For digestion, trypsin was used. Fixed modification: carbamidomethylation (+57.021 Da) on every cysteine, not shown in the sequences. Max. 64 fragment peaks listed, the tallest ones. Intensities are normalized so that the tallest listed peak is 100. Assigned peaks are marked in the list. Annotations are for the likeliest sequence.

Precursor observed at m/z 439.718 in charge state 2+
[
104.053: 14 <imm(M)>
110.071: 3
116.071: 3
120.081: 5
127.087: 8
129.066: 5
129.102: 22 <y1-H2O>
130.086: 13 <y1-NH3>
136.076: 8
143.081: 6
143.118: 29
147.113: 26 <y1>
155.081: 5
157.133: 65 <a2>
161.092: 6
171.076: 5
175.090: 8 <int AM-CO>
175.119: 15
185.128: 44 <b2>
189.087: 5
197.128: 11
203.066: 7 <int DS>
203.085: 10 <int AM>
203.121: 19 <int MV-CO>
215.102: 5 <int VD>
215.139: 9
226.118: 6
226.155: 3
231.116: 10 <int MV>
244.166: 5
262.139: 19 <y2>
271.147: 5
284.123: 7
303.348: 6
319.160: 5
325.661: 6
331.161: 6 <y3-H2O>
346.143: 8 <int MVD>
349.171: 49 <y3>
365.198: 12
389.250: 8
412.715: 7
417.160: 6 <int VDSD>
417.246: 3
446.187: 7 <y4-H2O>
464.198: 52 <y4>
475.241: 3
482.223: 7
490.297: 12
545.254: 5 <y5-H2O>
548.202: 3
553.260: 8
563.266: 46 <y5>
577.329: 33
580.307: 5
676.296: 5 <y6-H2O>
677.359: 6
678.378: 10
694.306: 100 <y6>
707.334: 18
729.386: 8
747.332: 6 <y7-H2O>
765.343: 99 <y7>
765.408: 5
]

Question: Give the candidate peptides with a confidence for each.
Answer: LAMVDSDK (prob. 99%)

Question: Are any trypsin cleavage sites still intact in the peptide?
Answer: Count: 0.

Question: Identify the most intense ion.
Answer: Peak m/z 694.306 -> y6: the last 6 residues (MVDSDK), charge 1+.

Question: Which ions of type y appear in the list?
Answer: y1, y2, y3, y4, y5, y6 and y7.

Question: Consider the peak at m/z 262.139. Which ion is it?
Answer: The ion y2 gives the peak at m/z 262.139; it corresponds to the last 2 residues (DK), charge 1+.